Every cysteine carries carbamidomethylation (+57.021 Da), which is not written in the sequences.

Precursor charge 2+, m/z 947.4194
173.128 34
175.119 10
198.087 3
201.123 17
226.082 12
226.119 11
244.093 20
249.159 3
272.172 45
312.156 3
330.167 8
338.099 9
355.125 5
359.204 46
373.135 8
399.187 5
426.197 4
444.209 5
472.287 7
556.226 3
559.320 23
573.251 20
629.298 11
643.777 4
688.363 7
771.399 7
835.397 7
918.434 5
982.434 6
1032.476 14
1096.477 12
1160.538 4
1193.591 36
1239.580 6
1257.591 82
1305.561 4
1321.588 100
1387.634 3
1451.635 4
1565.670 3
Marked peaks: 175.12: y1 +R, 272.17: y2 +P, 359.20: y3 +S, 472.29: y4 +L, 559.32: y5 +S, 688.36: y6 +E, 835.40: y7 +M(+15.99), 982.43: y8 +M(+15.99), 1096.48: y9 +N, 1321.59: y11 +PQ, 201.12: b2 +SL, 330.17: b3 +E, 444.21: b4 +N, 573.25: b5 +E, 771.40: y7-CH4SO, 918.43: y8-CH4SO, 1032.48: y9-CH4SO, 1160.54: y10-CH4SO, 1257.59: y11-CH4SO, 312.16: b3-H2O, 426.20: b4-H2O, 556.23: b5-NH3, 173.13: a2, 226.08: int(EN-H2O), 226.12: int(PQ), 244.09: int(EN), 355.13: int(ENE-H2O), 373.14: int(ENE)
Top candidate: SLENEPQNM(+15.99)M(+15.99)ESLSPR
Chance of being right: 99%
Other candidates: none close
Elemental formula: C75H124N22O31S2
Theoretical neutral mass: 1892.8244 Da
Error: -0.1 ppm
Share of listed intensity explained: 85%
Backbone bonds with an ion: 13 of 15
From protein: Pleckstrin homology-like domain family B member 2 (Phldb2, Q8K1N2)
Location: 26-41
Order not fixed by the main ion series: S1-L2, P6-Q7

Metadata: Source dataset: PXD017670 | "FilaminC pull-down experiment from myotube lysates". Species in the dataset: Homo sapiens and Mus musculus. The sample: strain: C2 myotubes; material: myotube lysate pull-down eluate (gel band). The peptides result from digestion with trypsin. The instrument used was Q Exactive. These are deconvoluted peaks, so an ion of higher charge, the precursor included, can appear at its 1+ m/z.